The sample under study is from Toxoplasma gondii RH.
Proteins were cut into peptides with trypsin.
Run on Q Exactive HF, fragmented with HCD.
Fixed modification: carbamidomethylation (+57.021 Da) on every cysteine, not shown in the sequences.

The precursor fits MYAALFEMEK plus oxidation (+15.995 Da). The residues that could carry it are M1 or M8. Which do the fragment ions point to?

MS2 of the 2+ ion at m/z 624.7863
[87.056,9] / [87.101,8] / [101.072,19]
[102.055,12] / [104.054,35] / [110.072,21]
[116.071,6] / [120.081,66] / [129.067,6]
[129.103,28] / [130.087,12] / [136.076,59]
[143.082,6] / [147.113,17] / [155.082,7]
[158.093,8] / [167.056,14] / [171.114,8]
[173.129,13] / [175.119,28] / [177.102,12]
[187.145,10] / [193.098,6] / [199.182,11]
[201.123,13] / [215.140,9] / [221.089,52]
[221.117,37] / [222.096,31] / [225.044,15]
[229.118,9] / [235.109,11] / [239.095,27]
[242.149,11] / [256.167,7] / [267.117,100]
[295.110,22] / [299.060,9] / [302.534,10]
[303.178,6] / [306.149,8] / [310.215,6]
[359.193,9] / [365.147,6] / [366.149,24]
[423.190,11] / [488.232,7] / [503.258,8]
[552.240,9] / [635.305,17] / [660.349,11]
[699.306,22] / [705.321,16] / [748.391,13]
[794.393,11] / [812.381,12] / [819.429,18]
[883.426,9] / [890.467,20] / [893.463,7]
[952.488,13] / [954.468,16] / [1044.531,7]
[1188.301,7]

The modification resides on M8; written in full, MYAALFEM[+15.9949]EK. For b2 at 295.110, b3 at 366.149 and y5 at 699.306, M8 gives a match and placement on M1 gives none.

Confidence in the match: confident
Ion assignments: y1 at 147.113; y3 at 423.190; y4 at 552.240; y5 at 699.306; y6 at 812.381; y7 at 883.426; y8 at 954.468; b2 at 295.110; b3 at 366.149; y1-H2O at 129.103; y1-NH3 at 130.087; y3-CH4SO at 359.193; y5-CH4SO at 635.305; y6-CH4SO at 748.391; y7-CH4SO at 819.429; y8-CH4SO at 890.467; a2 at 267.117; internal AAL at 256.167; imm. E at 102.055; imm. M at 104.054; imm. F at 120.081; imm. Y at 136.076